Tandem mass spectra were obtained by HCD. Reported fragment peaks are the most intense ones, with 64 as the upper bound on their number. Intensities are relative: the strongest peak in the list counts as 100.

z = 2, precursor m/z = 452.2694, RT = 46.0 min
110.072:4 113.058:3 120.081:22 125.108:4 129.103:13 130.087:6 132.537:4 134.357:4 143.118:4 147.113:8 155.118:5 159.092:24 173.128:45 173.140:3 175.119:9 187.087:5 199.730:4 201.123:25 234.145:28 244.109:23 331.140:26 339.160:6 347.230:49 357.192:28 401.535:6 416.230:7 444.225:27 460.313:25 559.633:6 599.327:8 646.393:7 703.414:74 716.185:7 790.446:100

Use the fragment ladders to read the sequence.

The neutral mass is 902.524 Da for the 2+ precursor at m/z 452.2694.

y ladder from the C-terminus, baseline water + proton = 19.018:
y1 147.113: +128.095 = K
y2 234.145: +87.032 = S
y3 347.230: +113.085 = L/I
y4 460.313: +113.083 = L/I
y5 646.393: +186.080 = W
y6 703.414: +57.021 = G
y7 790.446: +87.032 = S
MH+ - last y ion: 113.09 = L/I

b series, read from the N-terminus, starting from a proton (1.007):
b2 201.123: +200.116 = maybe L/I + S, or T + V; order not shown
b4 444.225: +243.102 = maybe D + K, or D + Q, or E + N, or G + W; order not shown

Peptide: LSGWILSK | calculated mass: 902.523 Da. The masses do not tell L from I, so that choice is not read from the ladders.

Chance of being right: 99%
Assigned peaks: y(1) +K (147.113), y(2) +S (234.145), y(3) +L (347.230), y(4) +I (460.313), y(5) +W (646.393), y(6) +G (703.414), y(7) +S (790.446), b(2) +LS (201.123), b(4) +GW (444.225), y(1)-H2O (129.103), y(1)-NH3 (130.087), a(2) (173.128), a(4) (416.230), int(GW) (244.109), int(SGW) (331.140), int(GWI) (357.192), imm. W (159.092)